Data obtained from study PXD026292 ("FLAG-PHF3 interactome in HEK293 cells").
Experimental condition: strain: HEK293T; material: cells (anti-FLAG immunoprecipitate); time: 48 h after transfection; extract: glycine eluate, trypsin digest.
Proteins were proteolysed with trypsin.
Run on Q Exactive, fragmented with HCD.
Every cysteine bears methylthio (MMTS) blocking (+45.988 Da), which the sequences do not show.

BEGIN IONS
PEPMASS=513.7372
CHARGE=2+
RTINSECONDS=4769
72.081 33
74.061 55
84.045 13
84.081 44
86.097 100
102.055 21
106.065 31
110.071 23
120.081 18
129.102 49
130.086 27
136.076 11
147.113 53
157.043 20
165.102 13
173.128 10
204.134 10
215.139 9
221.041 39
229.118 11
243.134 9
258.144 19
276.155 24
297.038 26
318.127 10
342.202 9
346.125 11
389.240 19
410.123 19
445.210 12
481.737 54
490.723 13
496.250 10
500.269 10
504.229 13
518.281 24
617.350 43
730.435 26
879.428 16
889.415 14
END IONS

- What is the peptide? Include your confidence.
  #1 M(ox)CLVEIEK, firm

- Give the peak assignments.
  y(1) 147.11
y(2) 276.16
y(3) 389.24
y(4) 518.28
y(5) 617.35
y(6) 730.44
y(7) 879.43
b(2) 297.04
b(3) 410.12
y(1)-H2O 129.10
y(1)-NH3 130.09
y(2)-H2O 258.14
y(4)-H2O 500.27
b(3)-CH4SO 346.13
p-CH4SO++ 481.74
int. EI-CO 215.14
int. VE 229.12
int. EI 243.13
int. LVE 342.20
imm. V 72.08
imm. E-H2O 84.05
imm. K-NH3 84.08
imm. L/I 86.10
imm. E 102.06

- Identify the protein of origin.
  NADH-ubiquinone oxidoreductase 75 kDa subunit, mitochondrial (NDUFS1, P28331), residues 77 to 84.

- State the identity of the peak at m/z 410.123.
  Peak at m/z 410.123, assigned b(3): the first 3 residues (MCL), charge 1+.